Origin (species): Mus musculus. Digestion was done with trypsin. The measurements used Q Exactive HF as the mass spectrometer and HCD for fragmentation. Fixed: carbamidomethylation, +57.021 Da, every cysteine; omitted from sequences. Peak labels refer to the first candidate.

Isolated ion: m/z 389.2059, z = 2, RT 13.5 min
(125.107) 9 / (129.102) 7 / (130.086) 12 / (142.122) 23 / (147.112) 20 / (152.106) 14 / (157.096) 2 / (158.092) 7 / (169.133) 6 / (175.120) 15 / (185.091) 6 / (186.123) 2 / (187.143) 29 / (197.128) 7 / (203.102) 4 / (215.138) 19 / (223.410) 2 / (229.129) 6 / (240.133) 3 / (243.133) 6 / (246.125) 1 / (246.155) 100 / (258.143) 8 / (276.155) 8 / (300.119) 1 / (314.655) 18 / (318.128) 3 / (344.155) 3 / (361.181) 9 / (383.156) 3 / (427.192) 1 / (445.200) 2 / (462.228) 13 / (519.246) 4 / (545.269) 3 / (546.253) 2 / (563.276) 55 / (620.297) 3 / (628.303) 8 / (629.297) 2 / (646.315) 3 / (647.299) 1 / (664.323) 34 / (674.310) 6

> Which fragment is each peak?
y1 +R 175.120
y2 +A 246.155
y3 +D 361.181
y4 +T 462.228
y5 +T 563.276
y6 +T 664.323
b2 +LT 215.138
y1-17 158.092
y2-17 229.129
y3-17 344.155
y4-17 445.200
y5-18 545.269
y5-17 546.253
y6-18 646.315
y6-17 647.299
b2-18 197.128
a2 187.143
internal TT-18 185.091
internal TT 203.102
internal TTD-18 300.119
internal TTD 318.128

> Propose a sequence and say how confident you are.
LTTTDAR 99%

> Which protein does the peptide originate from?
Ubiquitin carboxyl-terminal hydrolase 26 (Usp26, Q99MX1), residues 86 to 92.

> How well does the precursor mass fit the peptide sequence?
Calculation gives m/z 389.2087, hence an error of -7.2 ppm.